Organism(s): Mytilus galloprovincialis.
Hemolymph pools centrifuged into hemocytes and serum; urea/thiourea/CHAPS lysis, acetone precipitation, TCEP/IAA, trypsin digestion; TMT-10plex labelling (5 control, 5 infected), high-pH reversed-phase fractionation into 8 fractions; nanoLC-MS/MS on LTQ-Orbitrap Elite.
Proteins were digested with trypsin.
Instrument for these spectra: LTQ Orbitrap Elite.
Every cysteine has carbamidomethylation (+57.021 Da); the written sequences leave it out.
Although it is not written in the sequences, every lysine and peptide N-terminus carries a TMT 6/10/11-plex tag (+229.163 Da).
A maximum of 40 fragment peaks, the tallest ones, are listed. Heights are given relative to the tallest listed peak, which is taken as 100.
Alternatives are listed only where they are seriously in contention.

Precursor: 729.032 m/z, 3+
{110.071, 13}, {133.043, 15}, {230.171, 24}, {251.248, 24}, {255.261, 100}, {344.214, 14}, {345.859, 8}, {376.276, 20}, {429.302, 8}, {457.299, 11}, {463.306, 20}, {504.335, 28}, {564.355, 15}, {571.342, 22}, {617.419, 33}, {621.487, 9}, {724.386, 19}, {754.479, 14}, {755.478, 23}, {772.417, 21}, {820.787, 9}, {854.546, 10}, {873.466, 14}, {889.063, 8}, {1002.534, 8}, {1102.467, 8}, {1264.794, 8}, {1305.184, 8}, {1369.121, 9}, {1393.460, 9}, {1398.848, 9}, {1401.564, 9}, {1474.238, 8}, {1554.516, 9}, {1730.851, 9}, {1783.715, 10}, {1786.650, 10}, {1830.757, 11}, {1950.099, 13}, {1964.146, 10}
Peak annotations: 230.171: tag ion; 571.342: b(3); 772.417: b(5); 376.276: y(1); 463.306: y(2); 724.386: y(4); 564.355: y(3); 133.043: imm. C(cam); 344.214: b(1); 873.466: b(6); 457.299: b(2); 429.302: a(2)
ID: NLNSNTQCATQCTSK (prob. 99%)
Modified residues: only the fixed ones; Formula: C81[13C]8H151N25[15N]2O32S2; Intensity explained: 32%; Source protein: Uncharacterized protein (MGAL_10B051471, A0A8B6DJJ5); Organism: Mytilus galloprovincialis; Order taken from the database: S4-N5, Q7-Q11